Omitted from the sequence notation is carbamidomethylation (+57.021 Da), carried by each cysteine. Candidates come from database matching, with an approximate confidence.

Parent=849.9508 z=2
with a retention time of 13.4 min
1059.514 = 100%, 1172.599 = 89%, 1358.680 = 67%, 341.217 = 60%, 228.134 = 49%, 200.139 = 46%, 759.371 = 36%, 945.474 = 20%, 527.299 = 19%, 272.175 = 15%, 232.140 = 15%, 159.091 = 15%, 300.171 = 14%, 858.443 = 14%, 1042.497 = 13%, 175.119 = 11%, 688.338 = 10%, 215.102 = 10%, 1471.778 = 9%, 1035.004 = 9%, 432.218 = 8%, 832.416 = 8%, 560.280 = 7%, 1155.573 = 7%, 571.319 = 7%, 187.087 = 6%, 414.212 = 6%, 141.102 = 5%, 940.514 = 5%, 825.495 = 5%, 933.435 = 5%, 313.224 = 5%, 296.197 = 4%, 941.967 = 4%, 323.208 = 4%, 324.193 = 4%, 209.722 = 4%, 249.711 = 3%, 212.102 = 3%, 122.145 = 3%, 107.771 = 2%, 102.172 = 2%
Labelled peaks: 175.119 -> y(1), 232.140 -> y(2), 432.218 -> y(4), 560.280 -> y(5), 688.338 -> y(6), 759.371 -> y(7), 858.443 -> y(8), 945.474 -> y(9), 1059.514 -> y(10), 1172.599 -> y(11), 1358.680 -> y(12), 1471.778 -> y(13), 228.134 -> b(2), 341.217 -> b(3), 527.299 -> b(4), 940.514 -> b(8), 414.212 -> y(4)-H2O, 1042.497 -> y(10)-NH3, 1155.573 -> y(11)-NH3, 323.208 -> b(3)-H2O, 324.193 -> b(3)-NH3, 200.139 -> a(2), 313.224 -> a(3), 272.175 -> int. LW-CO, 300.171 -> int. LW, 159.091 -> immonium W
Leading candidate: NLLWINSVAQQAEGR
Confidence: 0.99
Molecular formula: C74H119N23O23
Monoisotopic mass: 1697.8849 Da
Precursor mass error: +1.3 ppm
Matched intensity: 89%
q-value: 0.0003
Precursor neutral mass: 1697.887 Da

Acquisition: Digest: trypsin. For these measurements the instrument was Orbitrap Fusion Lumos.